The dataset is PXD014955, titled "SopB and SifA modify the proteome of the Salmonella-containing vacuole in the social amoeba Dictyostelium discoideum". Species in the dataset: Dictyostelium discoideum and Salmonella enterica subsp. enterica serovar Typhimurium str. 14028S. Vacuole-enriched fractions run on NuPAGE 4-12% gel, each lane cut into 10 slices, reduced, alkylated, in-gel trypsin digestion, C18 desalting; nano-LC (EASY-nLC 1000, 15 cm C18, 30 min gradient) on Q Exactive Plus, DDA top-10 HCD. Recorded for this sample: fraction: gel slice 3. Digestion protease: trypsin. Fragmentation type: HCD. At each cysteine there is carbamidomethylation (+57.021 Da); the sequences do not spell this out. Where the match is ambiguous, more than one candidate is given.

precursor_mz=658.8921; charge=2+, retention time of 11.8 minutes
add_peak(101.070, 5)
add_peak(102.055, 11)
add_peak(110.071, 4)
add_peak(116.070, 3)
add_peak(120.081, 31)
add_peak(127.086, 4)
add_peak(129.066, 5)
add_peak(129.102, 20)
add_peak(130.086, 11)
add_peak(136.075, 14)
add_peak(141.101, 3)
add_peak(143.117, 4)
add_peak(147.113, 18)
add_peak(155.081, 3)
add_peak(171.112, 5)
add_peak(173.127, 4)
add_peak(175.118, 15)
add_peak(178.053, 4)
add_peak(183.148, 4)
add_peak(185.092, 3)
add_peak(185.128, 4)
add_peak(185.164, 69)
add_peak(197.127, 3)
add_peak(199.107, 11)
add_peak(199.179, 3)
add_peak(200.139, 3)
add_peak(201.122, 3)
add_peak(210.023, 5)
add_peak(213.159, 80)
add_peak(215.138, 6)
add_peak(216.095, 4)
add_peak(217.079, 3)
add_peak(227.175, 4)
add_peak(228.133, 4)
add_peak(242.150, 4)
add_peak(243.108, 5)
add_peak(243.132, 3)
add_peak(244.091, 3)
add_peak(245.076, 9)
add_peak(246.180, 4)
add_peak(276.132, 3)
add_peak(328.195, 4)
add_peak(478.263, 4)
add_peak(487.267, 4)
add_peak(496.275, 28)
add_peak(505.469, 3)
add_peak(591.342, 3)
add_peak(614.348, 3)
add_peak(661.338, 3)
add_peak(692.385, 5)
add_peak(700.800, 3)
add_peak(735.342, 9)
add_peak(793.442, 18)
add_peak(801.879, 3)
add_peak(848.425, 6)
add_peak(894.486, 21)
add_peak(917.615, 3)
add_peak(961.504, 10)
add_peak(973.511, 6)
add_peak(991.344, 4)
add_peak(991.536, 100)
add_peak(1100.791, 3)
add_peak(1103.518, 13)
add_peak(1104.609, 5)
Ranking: {"VIIPTTTTTTIR": "almost certain, 99%"}
PTMs: none; Molecular formula: C58H105N15O19; Precursor mass error: -1.1 ppm; Cleavages seen: 7 of 11
Peaks accounted for: 171.112 (internal PT-CO), 175.118 (y1), 185.164 (a2), 197.127 (internal TI-H2O), 199.107 (internal PT), 199.179 (internal II-CO), 213.159 (b2), 215.138 (internal TI), 227.175 (internal II), 487.267 (y9-H2O(2+)), 496.275 (y9(2+)), 591.342 (y5), 692.385 (y6), 793.442 (y7), 894.486 (y8), 991.536 (y9), 1104.609 (y10)